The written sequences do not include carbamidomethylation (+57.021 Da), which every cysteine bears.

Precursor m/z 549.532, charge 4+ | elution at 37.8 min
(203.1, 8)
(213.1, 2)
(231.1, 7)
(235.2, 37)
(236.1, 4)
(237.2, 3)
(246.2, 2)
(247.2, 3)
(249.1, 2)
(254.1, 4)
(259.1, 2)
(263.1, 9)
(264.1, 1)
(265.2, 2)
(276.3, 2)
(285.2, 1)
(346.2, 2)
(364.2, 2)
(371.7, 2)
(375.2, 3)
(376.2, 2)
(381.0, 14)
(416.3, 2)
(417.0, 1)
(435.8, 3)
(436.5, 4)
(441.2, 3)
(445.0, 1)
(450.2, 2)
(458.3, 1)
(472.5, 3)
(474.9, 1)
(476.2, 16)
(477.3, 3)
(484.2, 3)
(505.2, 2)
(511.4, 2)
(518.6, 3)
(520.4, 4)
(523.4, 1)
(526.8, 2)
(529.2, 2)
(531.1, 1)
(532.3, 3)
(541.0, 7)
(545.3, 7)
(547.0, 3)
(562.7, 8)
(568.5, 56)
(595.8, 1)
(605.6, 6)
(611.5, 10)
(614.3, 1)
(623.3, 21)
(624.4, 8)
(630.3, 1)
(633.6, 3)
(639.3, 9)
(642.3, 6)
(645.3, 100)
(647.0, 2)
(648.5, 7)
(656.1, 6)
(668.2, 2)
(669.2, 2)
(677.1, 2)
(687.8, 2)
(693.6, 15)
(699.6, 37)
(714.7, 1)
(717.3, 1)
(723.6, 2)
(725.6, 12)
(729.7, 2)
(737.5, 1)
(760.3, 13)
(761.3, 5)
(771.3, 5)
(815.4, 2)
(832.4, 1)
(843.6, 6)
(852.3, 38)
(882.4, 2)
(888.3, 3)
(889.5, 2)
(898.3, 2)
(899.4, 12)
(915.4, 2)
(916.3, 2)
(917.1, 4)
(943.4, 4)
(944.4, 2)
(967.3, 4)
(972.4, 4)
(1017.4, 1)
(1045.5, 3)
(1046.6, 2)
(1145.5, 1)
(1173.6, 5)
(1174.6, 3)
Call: VYTEPRPPYGFQHFTVTR
Est. probability: 99%
Next best: -
Mods: none
Explained intensity: 62%
From protein: Uric acid degradation bifunctional protein PucL (pucL, O32141)
Precursor neutral mass: 2194.099 Da
Order not shown by the fragments: P5-R6, P7-F11, V16-R18
Fragment ions: 375.2 is y3 | 476.2 is y4 | 623.3 is y5 | 760.3 is y6 | 381.0 is y6²⁺ | 888.3 is y7 | 725.6 is y12²⁺ | 852.3 is y14²⁺ | 568.5 is y14³⁺ | 611.5 is y15³⁺ | 699.6 is y17³⁺ | 263.1 is b2 | 235.2 is a2 | 645.3 is y16³⁺ or b11-H2O²⁺ | 693.6 is y17-H2O³⁺ or y17-NH3³⁺ | 477.3 is y4 iso1 | 624.4 is y5 iso1 | 761.3 is y6 iso1 | 889.5 is y7 iso1

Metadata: Organism: Bacillus subtilis subsp. subtilis NCIB 3610 = ATCC 6051 = DSM 10. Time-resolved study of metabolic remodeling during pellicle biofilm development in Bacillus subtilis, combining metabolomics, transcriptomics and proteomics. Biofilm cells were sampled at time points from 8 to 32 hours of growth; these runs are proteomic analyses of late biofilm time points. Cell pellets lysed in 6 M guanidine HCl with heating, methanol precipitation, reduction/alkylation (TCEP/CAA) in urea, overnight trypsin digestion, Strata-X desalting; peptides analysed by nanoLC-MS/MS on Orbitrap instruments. Experimental condition: strain: NCIB 3610; material: pellicle biofilm cells; time: 32 h. Protease used: trypsin. The technique used to fragment the peptides was HCD. MS2 resolution: low (0.5 m/z tolerance).